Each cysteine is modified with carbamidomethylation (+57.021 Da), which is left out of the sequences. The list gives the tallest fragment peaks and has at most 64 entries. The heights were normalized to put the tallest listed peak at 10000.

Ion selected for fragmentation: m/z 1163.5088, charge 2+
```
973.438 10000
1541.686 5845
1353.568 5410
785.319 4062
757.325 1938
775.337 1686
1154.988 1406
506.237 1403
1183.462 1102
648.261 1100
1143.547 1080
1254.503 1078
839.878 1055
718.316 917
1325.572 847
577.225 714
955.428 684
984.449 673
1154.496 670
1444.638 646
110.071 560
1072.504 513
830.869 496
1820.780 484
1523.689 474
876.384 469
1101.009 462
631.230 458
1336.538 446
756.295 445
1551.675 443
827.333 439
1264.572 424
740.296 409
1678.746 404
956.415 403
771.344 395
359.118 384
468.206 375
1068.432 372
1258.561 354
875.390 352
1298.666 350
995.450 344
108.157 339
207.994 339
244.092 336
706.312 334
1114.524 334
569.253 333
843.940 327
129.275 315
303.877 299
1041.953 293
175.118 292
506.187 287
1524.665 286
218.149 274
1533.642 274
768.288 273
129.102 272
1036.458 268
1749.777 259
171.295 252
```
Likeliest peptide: NEDFAAHPGEDAVPTGPDCQAK
How sure: 0.99
Theoretical neutral mass: 2324.9968 Da | Precursor error: +2.7 ppm | Explained intensity: 90% | Backbone bonds with an ion: 16 of 21 | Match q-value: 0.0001 | Source protein: A-kinase anchor protein 12 (AKAP12, Q02952) | Residues: 1461-1482
Identified fragments: 218.149 = y_2 +AK | 506.237 = y_4 +CQ | 718.316 = y_6 +PD | 775.337 = y_7 +G | 876.384 = y_8 +T | 973.438 = y_9 +P | 1072.504 = y_10 +V | 1143.547 = y_11 +A | 1258.561 = y_12 +D | 1444.638 = y_14 +GE | 1541.686 = y_15 +P | 771.344 = y_15^2+ | 1678.746 = y_16 +H | 839.878 = y_16^2+ | 1749.777 = y_17 +A | 875.390 = y_17^2+ | 984.449 = y_19^2+ +FA | 1041.953 = y_20^2+ +D | 244.092 = b_2 +NE | 359.118 = b_3 +D | 506.187 = b_4 +F | 577.225 = b_5 +A | 648.261 = b_6 +A | 785.319 = b_7 +H | 1068.432 = b_10 +PGE | 1183.462 = b_11 +D | 1254.503 = b_12 +A | 1353.568 = b_13 +V | 1551.675 = b_15 +PT | 1820.780 = b_18 +GPD | 129.102 = y_1-18 | 757.325 = y_7-18 | 955.428 = y_9-18 | 956.415 = y_9-17 | 1523.689 = y_15-18 | 1524.665 = y_15-17 | 830.869 = y_16-18^2+ | 631.230 = b_6-17 | 768.288 = b_7-17 | 1336.538 = b_13-17 | 1533.642 = b_15-18 | 1325.572 = a_13 | 1154.496 = precursor-18^2+ | 1154.988 = precursor-17^2+ | 468.206 = int. PTGPD | 569.253 = int. PGEDAV | 110.071 = imm(H)

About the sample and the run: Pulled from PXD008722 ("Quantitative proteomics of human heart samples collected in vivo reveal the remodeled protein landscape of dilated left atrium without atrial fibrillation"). The specimen is from Homo sapiens. Recorded for this sample: material: right atrium biopsy; clinical group: mitral valve regurgitation; fraction: 10. Digestion protease: trypsin. Note that the data were acquired on Q Exactive with HCD fragmentation.